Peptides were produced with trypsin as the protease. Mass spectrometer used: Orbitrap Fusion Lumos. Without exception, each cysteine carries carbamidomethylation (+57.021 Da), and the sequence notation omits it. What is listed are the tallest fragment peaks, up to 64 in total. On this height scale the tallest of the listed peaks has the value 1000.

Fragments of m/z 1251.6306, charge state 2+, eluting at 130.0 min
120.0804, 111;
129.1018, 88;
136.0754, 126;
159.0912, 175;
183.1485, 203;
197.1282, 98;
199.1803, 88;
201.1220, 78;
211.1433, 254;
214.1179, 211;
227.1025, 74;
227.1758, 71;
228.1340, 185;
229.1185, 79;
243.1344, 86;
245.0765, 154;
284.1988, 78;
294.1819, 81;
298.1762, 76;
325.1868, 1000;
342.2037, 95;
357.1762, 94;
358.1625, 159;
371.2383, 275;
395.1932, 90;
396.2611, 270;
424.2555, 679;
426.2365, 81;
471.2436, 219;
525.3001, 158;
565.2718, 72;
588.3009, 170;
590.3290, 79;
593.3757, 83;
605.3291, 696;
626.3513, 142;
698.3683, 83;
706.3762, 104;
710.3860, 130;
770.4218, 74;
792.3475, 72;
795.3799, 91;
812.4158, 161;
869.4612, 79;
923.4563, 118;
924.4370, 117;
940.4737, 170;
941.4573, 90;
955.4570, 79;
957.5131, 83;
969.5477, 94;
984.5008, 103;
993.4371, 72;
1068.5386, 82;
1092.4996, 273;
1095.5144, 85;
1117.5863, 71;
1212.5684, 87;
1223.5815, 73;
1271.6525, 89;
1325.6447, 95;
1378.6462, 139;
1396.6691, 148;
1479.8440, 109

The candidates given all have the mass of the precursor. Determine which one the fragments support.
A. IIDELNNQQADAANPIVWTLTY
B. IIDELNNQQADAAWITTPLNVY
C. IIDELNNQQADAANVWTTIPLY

Candidate B: IIDELNNQQADAAWITTPLNVY.

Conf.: 99%
Fragment annotation: 136.0754 (immonium Y); 159.0912 (immonium W); 199.1803 (a(2)+); 227.1758 (b(2)+); 325.1868 (internal-PLN); 342.2037 (b(3)+); 357.1762 (internal-ELN); 358.1625 (internal-IDE); 395.1932 (y(3)+); 424.2555 (internal-PLNV); 426.2365 (internal-TPLN); 471.2436 (b(4)+); 588.3009 (y(5)-NH3+); 605.3291 (y(5)+); 698.3683 (b(6)+); 706.3762 (y(6)+); 795.3799 (b(7)-NH3+); 812.4158 (b(7)+); 923.4563 (b(8)-NH3+); 940.4737 (b(8)+); 1068.5386 (b(9)+); 1325.6447 (b(12)+); 1378.6462 (b(13)-H2O+); 1396.6691 (b(13)+)